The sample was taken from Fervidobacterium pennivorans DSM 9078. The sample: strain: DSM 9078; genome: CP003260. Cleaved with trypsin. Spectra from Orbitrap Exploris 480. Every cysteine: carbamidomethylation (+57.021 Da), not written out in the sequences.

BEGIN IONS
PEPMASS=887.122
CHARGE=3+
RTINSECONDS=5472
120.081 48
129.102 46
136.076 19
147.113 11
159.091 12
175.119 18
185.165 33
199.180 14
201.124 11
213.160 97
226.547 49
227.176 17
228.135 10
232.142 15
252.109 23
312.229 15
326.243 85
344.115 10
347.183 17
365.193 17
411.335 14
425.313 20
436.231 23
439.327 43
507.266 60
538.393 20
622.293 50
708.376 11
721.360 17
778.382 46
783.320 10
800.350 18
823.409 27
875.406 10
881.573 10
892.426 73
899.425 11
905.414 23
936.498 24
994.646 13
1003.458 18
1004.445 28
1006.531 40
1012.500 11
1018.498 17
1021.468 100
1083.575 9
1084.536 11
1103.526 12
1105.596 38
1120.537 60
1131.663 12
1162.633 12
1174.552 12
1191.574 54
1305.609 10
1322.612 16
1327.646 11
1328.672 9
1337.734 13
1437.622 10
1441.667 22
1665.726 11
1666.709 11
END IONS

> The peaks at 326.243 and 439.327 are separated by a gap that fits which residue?
The gap comes to 113.084. The residue that fits is leucine or isoleucine (L/I), residue mass 113.084.

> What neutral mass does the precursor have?
Mass (neutral) 2658.344 Da, computed as (m/z − 1.00728) × 3.

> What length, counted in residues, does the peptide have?
26 amino acid residues.

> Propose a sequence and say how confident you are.
VLIIVGGTQINNDMAVENGVDAGFGR (0.99)

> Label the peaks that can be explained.
175.119 -> y1+, 232.142 -> y2+, 436.231 -> y4+, 507.266 -> y5+, 622.293 -> y6+, 721.360 -> y7+, 778.382 -> y8+, 892.426 -> y9+, 1021.468 -> y10+, 1120.537 -> y11+, 1191.574 -> y12+, 1322.612 -> y13+, 1665.726 -> y16+, 213.160 -> b2+, 326.243 -> b3+, 439.327 -> b4+, 538.393 -> b5+, 1337.734 -> b13+, 875.406 -> y9-NH3+, 1003.458 -> y10-H2O+, 1174.552 -> y12-NH3+, 185.165 -> a2+, 411.335 -> a4+, 199.180 -> int LI-CO, 227.176 -> int LI, 228.135 -> int IN, 120.081 -> immonium F
Looks chimeric with: HNLPFVDIFDENIVINENGGKFK, 3+, precursor 887.12. Ions: 147.113 -> y1+, 252.109 -> b2+, 365.193 -> b3+, 823.409 -> b7+, 936.498 -> b8+, 1006.531 -> y9+, 1105.596 -> y10+, 1441.667 -> b12+